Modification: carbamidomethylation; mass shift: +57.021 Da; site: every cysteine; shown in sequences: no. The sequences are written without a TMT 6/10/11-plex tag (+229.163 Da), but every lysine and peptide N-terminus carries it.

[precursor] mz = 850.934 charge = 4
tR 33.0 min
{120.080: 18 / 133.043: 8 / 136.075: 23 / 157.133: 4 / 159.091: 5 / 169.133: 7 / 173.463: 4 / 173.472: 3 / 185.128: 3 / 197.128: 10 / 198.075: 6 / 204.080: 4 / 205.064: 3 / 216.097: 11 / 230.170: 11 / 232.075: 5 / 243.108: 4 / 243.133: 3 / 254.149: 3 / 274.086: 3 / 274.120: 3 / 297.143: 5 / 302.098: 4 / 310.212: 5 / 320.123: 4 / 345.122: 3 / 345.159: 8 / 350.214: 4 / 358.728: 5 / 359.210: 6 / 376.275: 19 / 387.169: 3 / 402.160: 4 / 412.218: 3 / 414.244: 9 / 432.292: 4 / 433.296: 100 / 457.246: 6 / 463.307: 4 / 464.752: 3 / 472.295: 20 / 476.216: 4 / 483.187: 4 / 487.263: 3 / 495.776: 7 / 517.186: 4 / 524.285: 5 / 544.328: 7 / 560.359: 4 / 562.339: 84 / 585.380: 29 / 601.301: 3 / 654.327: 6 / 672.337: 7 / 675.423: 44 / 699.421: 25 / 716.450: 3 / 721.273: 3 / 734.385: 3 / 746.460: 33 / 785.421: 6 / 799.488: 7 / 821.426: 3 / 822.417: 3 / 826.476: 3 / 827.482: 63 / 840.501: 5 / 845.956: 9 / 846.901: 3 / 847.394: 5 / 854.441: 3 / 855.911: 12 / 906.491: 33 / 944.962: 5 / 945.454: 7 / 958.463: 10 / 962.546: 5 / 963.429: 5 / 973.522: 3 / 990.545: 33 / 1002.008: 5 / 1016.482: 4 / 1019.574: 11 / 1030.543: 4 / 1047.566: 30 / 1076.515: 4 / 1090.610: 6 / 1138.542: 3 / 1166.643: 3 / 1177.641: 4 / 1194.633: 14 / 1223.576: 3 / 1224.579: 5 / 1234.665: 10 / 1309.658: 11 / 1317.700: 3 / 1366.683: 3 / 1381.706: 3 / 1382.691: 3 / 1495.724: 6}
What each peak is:
376.275  y1
433.296  y2
562.339  y3
675.423  y4
746.460  y5
906.491  y6
1019.574  y7
1090.610  y8
1177.641  y9
1234.665  y10
1381.706  y11
845.956  y14++
359.210  b1
472.295  b2
585.380  b3
699.421  b4
827.482  b5
990.545  b6
1047.566  b7
1194.633  b8
1309.658  b9
1366.683  b10
1495.724  b11
544.328  y3-H2O
1317.700  y11-CH4SO
973.522  b6-NH3
1030.543  b7-NH3
799.488  a5
962.546  a6
1166.643  a8
157.133  int. AL-CO
169.133  int. PV-CO
185.128  int. AL
197.128  int. PV
204.080  int. CA-CO
205.064  int. M[+15.9949]G
216.097  int. NT
232.075  int. CA
243.108  int. NQ
243.133  int. LE
274.120  int. LC
302.098  int. DGE
310.212  int. PVI
320.123  int. GFD
345.159  int. ALC
402.160  int. GENT
412.218  int. NTPV
457.246  int. PVIM[+15.9949]
483.187  int. YGFD
601.301  int. PVIM[+15.9949]GS
120.080  imm F
133.043  imm C(cam)
136.075  imm Y
230.170  tag ion
Peptide: ELLNQYGFDGENTPVIM[+15.9949]GSALCALEGK
How sure: 99%
Modifications: oxidation on M17
Chemical formula: C143[13C]8H240N34[15N]2O48S2
Bond coverage: 23 of 26
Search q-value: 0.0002
Protein: Elongation factor Tu (CTHT_0065730, G0SGB5)
Neutral mass: 3399.707 Da
Residues the ladder does not order: N12-T13, P14-I16

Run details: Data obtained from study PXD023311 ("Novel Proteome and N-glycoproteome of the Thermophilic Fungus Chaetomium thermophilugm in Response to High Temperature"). Biological source: Thermochaetoides thermophila. Enzyme used for proteolysis: trypsin. Setup: Q Exactive Plus, HCD.